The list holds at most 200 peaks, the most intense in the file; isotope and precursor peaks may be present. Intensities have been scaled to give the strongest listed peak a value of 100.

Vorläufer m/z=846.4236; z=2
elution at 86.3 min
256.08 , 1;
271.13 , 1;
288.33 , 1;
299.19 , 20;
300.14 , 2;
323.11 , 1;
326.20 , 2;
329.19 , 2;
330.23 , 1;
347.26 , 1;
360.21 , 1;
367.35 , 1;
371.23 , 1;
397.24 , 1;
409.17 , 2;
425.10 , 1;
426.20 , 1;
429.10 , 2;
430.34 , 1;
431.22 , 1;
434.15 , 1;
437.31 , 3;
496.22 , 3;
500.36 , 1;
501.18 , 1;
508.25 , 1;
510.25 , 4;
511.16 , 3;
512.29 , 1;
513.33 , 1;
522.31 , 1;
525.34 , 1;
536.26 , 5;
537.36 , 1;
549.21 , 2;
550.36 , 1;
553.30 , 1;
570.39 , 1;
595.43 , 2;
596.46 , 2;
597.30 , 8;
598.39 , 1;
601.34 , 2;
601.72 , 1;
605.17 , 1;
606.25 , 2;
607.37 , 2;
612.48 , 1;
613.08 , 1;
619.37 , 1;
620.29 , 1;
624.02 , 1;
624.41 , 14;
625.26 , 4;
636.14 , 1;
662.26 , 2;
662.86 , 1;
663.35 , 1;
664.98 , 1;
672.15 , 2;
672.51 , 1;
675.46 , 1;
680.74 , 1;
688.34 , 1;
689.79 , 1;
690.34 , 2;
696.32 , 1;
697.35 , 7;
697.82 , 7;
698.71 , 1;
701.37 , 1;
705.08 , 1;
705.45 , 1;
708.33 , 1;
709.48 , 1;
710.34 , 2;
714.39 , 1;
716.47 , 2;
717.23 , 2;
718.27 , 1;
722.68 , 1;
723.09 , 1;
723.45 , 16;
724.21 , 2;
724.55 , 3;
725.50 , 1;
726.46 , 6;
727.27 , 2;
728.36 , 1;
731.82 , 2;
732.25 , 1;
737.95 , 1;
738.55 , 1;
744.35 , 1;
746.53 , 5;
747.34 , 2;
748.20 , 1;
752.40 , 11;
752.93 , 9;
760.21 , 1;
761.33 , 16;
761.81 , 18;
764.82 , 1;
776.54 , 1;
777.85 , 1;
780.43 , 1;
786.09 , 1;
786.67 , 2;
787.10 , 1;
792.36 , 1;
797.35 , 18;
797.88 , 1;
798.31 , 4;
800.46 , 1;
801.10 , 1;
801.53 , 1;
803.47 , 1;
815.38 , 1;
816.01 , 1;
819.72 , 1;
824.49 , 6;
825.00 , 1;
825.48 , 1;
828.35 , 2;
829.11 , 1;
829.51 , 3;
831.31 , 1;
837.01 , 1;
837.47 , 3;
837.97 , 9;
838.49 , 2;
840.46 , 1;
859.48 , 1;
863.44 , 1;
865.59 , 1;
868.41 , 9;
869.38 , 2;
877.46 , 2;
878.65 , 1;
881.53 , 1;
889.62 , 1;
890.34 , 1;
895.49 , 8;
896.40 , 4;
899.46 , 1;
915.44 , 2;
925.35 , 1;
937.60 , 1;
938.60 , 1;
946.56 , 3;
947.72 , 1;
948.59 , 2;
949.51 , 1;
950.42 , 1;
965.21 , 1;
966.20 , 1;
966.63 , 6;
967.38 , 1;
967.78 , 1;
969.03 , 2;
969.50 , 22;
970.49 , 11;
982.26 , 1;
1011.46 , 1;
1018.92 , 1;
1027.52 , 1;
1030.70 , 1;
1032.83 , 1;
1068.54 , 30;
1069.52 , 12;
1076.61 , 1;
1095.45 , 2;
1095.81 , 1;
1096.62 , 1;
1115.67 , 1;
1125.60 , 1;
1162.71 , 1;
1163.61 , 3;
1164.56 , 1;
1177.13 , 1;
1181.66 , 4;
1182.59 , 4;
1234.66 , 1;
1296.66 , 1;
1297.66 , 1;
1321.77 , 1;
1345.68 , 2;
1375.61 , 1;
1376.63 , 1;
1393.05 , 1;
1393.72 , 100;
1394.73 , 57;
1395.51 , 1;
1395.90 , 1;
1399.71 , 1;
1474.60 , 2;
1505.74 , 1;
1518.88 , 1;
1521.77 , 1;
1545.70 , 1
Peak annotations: 510.25 = y4, 597.30 = y5 +S, 726.46 = y6 +E, 797.35 = y7 +A, 868.41 = y8 +A, 969.50 = y9 +T, 1068.54 = y10 +V, 1181.66 = y11 +I, 1393.72 = y13 +PD, 697.35 = y13++, 761.81 = y14++ +Q, 299.19 = b3 +AVQ, 624.41 = b6 +PDI, 723.45 = b7 +V, 824.49 = b8 +T, 895.49 = b9 +A, 966.63 = b10 +A, 1182.59 = b12 +ES, 1474.60 = b14 +YE, 1163.61 = y11-H2O, 752.40 = y14-H2O++, 606.25 = b6-H2O, 877.46 = b9-H2O, 837.47 = prec-H2O++, 598.39 = y5 M+1, 625.26 = b6 M+1, 727.27 = y6 M+1, 869.38 = y8 M+1, 878.65 = b9-H2O M+1, 896.40 = b9 M+1, 970.49 = y9 M+1, 1069.52 = y10 M+1, 1164.56 = y11-H2O M+1, 1394.73 = y13 M+1
Putative IDs:
* AVQPDIVTAAESYEAK [high, 99%]
Calculated monoisotopic mass: 1690.8414 Da
Share of listed intensity explained: 63%
Backbone bonds with an ion: 11 of 15
Precursor neutral mass: 1690.833 Da

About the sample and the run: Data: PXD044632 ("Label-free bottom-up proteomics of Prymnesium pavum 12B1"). Material from Prymnesium parvum was analysed. The protease here was trypsin. Instrument = Orbitrap Fusion; fragmentation = CID. Fragment tolerance: 0.5 m/z.